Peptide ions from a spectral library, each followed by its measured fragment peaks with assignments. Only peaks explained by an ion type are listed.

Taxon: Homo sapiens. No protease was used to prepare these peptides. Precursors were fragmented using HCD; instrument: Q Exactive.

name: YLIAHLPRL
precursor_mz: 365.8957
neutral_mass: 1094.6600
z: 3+
mz_array: [132.103, 136.077, 157.135, 181.110, 185.130, 199.182, 209.105, 223.157, 227.177, 249.161, 251.152, 254.163, 277.156, 318.205, 322.190, 353.724, 368.231, 385.258, 410.266, 435.274, 466.809, 498.343, 635.403, 706.441, 819.526]
intensity_array: [2, 100, 4, 3, 2, 13, 8, 3, 5, 17, 3, 2, 3, 27, 9, 25, 2, 26, 13, 3, 9, 22, 14, 23, 2]
label: ["y1", "Y immonium", "int IA-CO", "int AH-CO", "int IA", "int LI-CO", "int AH", "int HL-CO", "int LI", "a2", "int HL", "int PR", "b2", "y5^2", "int IAH", "y6^2", "y3-NH3", "y3", "y7^2", "int LIAH", "y8^2", "y4", "y5", "y6", "y7"]
Probability correct: 90%
Alternatives: LYLIAHLPR (10%)

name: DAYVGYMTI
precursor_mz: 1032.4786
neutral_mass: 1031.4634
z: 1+
mz_array: [136.077, 187.073, 221.094, 233.097, 233.151, 235.109, 235.146, 263.141, 320.163, 334.179, 346.182, 350.137, 352.135, 364.193, 449.206, 453.183, 478.233, 488.217, 506.228, 509.245, 566.271, 641.297, 651.282, 669.292]
intensity_array: [100, 9, 17, 23, 31, 14, 8, 8, 32, 8, 17, 100, 19, 10, 21, 26, 21, 8, 64, 10, 19, 20, 9, 38]
label: ["Y immonium", "b2", "int GY", "int MT", "y2", "int AY", "int YV-CO", "int YV", "int YVG", "int AYV", "y3-H2O", "b3", "int GYM", "y3", "b4", "int GYMT", "a5", "b5-H2O", "b5", "y4-H2O", "y5-H2O", "a6", "b6-H2O", "b6"]
Probability correct: 99%

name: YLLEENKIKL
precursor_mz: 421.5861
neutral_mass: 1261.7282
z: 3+
mz_array: [132.103, 136.077, 199.182, 215.140, 227.177, 242.188, 243.135, 243.148, 249.161, 260.199, 277.157, 372.191, 373.284, 428.253, 437.258, 484.796, 485.276, 493.801, 501.232, 501.378, 550.344, 615.422, 726.459, 744.467, 855.500, 873.510, 986.597]
intensity_array: [5, 100, 14, 13, 5, 1, 9, 2, 33, 8, 6, 2, 1, 7, 7, 2, 4, 19, 2, 2, 4, 3, 2, 12, 5, 20, 3]
label: ["y1", "Y immonium", "int LL-CO", "int LE-CO", "int LL", "y2-H2O", "int LE", "int NK", "a2", "y2", "b2", "int ENK", "y3", "y7-H2O^2", "y7^2", "y8-H2O^2", "int ENKI", "y8^2", "int EENK", "y4", "y9^2", "y5", "y6-H2O", "y6", "y7-H2O", "y7", "y8"]
Probability correct: 99%

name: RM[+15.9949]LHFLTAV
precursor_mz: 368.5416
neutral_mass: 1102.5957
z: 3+
mz_array: [118.087, 120.082, 189.125, 277.649, 286.178, 344.199, 351.184, 407.726, 449.245, 458.250, 484.763, 490.292, 493.770, 554.290, 637.361, 701.360]
intensity_array: [85, 79, 8, 59, 4, 10, 83, 25, 100, 11, 4, 17, 6, 75, 7, 18]
label: ["y1", "F immonium", "y2", "b4^2", "int LTA", "y6^2", "b5^2", "b6^2", "b7-H2O^2", "b7^2", "b8-H2O^2", "b4-CH4SO", "b8^2", "b4", "b5-CH4SO", "b5"]
Probability correct: 99%